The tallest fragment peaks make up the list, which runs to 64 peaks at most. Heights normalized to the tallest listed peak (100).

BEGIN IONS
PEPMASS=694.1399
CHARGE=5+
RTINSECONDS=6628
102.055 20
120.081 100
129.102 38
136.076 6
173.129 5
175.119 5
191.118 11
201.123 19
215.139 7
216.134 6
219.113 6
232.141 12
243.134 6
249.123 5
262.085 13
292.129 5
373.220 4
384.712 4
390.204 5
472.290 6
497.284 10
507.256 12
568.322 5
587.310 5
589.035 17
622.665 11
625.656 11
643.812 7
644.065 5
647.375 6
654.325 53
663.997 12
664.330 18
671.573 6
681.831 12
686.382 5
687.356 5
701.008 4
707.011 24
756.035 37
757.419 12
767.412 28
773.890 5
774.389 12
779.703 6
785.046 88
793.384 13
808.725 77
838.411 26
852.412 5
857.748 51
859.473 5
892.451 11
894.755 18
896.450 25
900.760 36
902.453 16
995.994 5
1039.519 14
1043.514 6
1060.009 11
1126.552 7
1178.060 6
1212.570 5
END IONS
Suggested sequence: SKGYAFIEFASFEDAKEALNSC[Carbamidomethyl]NKREIEGR
P(correct): 99%
Molecular formula: C151H232N42O50S; Monoisotopic mass: 3465.6623 Da; Precursor mass error: +0.2 ppm; Species: Homo sapiens; Precursor neutral mass: 3465.663 Da
Explained peaks: 102.055 -> imm E | 120.081 -> imm F | 136.076 -> imm Y | 175.119 -> y1 | 191.118 -> int(AF-CO) | 215.139 -> int(IE-CO) | 216.134 -> b2 | 219.113 -> int(AF) | 232.141 -> y2 | 243.134 -> int(IE) | 292.129 -> int(GYA) | 390.204 -> int(FIE) | 507.256 -> b5 | 625.656 -> y16+++ | 654.325 -> b6 | 663.997 -> y17+++ | 664.330 -> y17+++ M+1 | 681.831 -> y11++ | 707.011 -> y18+++ | 756.035 -> y19+++ | 767.412 -> b7 | 773.890 -> y13++ | 785.046 -> y20+++ | 808.725 -> y21+++ | 838.411 -> y14++ | 857.748 -> y22+++ | 896.450 -> b8 | 900.760 -> y23+++ | 902.453 -> y15++ | 1043.514 -> b9 | 1060.009 -> y18++

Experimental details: The origin of the sample is Homo sapiens. Recorded for this sample: strain: K562; material: nuclear fraction; extract: total protein; method: nanoLC-MS/MS Q Exactive Plus, data-dependent; fraction: unfractionated. Protease for the digest: trypsin. Fragmentation type: HCD.